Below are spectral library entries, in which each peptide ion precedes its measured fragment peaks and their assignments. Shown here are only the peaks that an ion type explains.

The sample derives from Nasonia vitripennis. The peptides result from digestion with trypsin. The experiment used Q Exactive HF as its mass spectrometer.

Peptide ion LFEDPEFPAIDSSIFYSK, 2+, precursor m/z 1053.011
```text
1227.6226   1.000 = y11
233.1642   0.429 = a2
261.1591   0.320 = b2
1600.7844   0.318 = y14
227.1021   0.262 = internal-PE
374.1700   0.236 = internal-PEF
1374.6902   0.189 = y12
831.4225   0.175 = y7
878.3895   0.168 = b7
946.4481   0.158 = y8
505.2280   0.154 = b4
544.2744   0.149 = y4
397.2071   0.147 = y3
392.1431   0.140 = internal-FED
342.1286   0.117 = internal-EDP
1059.5310   0.086 = y9
731.3190   0.084 = b6
800.8985   0.076 = y14++
1130.5762   0.073 = y10
234.1435   0.069 = y2
687.8510   0.056 = y12++
390.2036   0.055 = b3
657.3626   0.054 = y5
277.1177   0.053 = internal-FE
199.1073   0.053 = internal-PE-CO
489.1966   0.050 = internal-FEDP
1716.8214   0.047 = y15 iso1
1503.7317   0.046 = y13
602.2843   0.041 = b5
1209.6122   0.041 = y11-H2O
324.1184   0.041 = internal-EDP-H2O
1715.8217   0.037 = y15
744.3907   0.037 = y6
471.1721   0.036 = internal-EDPE
813.4152   0.036 = y7-H2O
614.8170   0.036 = y11++ iso1
614.3162   0.036 = y11++
147.1122   0.031 = y1
282.1794   0.031 = internal-PAI
542.2598   0.029 = internal-PEFPA
484.2362   0.028 = internal-PAIDS
245.0754   0.026 = internal-ED
1844.8378   0.025 = y16
713.3167   0.025 = b6-H2O
213.0859   0.024 = internal-DP
```
Confidence in the match: very high

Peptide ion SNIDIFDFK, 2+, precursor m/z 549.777
```text
86.0969   1.000 = immonium L/I
202.0820   0.791 = b2
294.1807   0.398 = y2
120.0809   0.372 = immonium F
129.1021   0.352 = y1-H2O
784.3866   0.308 = y6
147.1125   0.234 = y1
669.3603   0.223 = y5
556.2757   0.200 = y4
897.4685   0.157 = y7
185.0555   0.152 = b2-NH3
409.2082   0.151 = y3
84.0812   0.143 = immonium K-NH3
229.1176   0.116 = internal-ID
201.1229   0.109 = internal-ID-CO
130.0861   0.107 = y1-NH3
413.1647   0.100 = b4-NH3
174.0874   0.082 = a2
87.0557   0.071 = immonium N
376.1840   0.064 = internal-DIF
491.2140   0.064 = internal-DIFD
298.1405   0.054 = b3-NH3
263.1034   0.048 = internal-FD
430.1912   0.043 = b4
88.0397   0.042 = immonium D
276.1708   0.039 = y2-H2O
315.1649   0.036 = b3
184.0721   0.033 = b2-H2O
```
Confidence in the match: very high

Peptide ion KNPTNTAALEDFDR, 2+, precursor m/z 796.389
```text
1349.6304   1.000 = y12
675.3182   0.290 = y12++
226.1179   0.252 = b2-NH3
865.4014   0.252 = y7
175.1186   0.238 = y1
936.4375   0.234 = y8
1151.5282   0.231 = y10
437.2127   0.212 = y3
243.1446   0.205 = b2
1037.4863   0.188 = y9
787.8765   0.164 = precursor-NH3++
794.3661   0.148 = y6
681.2807   0.125 = y5
1252.5824   0.117 = y11
1463.6718   0.115 = y13
732.3387   0.098 = y13++
552.2396   0.095 = y4
787.3853   0.071 = precursor-H2O++
666.3127   0.067 = y12-H2O++
313.1496   0.057 = internal-NPT
1332.6147   0.054 = y12-NH3
184.1075   0.051 = internal-NP-CO
212.1020   0.051 = internal-NP
1331.6189   0.049 = y12-H2O
723.3369   0.048 = y13-H2O++
216.0978   0.040 = internal-TN
414.1971   0.039 = internal-PTNT
295.1394   0.036 = internal-NPT-H2O
225.1332   0.034 = b2-H2O
556.2725   0.034 = internal-PTNTAA
485.2315   0.033 = internal-PTNTA
1417.6591   0.033 = b13
723.8290   0.033 = y13-NH3++
538.2599   0.030 = b5-NH3
129.1127   0.027 = immonium R
617.7807   0.025 = y11-H2O++
```
Confidence in the match: very high